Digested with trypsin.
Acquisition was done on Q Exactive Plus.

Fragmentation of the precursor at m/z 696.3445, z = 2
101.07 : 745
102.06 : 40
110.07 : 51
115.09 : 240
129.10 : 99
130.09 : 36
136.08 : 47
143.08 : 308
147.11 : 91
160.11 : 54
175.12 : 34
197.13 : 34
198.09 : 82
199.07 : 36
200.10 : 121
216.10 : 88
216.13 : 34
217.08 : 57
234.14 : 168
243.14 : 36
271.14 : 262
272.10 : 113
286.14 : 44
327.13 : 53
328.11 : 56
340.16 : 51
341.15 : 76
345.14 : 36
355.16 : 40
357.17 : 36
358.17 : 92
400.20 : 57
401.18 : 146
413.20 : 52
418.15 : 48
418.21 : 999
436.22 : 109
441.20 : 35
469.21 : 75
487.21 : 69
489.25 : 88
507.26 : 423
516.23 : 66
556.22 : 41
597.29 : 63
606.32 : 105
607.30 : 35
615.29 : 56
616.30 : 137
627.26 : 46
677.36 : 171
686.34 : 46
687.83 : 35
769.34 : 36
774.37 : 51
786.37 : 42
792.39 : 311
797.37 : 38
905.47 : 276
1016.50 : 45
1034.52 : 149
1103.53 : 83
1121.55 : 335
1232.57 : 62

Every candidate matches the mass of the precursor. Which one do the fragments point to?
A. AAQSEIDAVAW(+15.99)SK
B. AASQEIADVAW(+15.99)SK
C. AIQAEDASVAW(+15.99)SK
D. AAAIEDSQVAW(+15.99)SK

Chosen: A (AAQSEIDAVAW(+15.99)SK).

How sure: very likely
Fragment ions:
101.07  Imm-Q
102.06  Imm-E
115.09  a2
129.10  y1-H2O
130.09  y1-NH3
143.08  b2
147.11  y1
198.09  internal-QS-H2O
199.07  internal-SE-H2O
200.10  internal-AQ
216.10  internal-QS
216.13  y2-H2O
217.08  internal-SE
234.14  y2
243.14  a3
271.14  b3
286.14  internal-DAV
327.13  internal-QSE-H2O
341.15  b4-NH3
345.14  internal-QSE
357.17  internal-DAVA
358.17  b4
418.21  y3-H2O
436.22  y3
469.21  b5-H2O
487.21  b5
489.25  y4-H2O
507.26  y4
606.32  y5
616.30  y11-H2O^2
677.36  y6
687.83  precursor-NH3^2
769.34  b8-NH3
774.37  y7-H2O
786.37  b8
792.39  y7
905.47  y8
1016.50  y9-H2O
1034.52  y9
1103.53  y10-H2O
1121.55  y10
1232.57  y11-NH3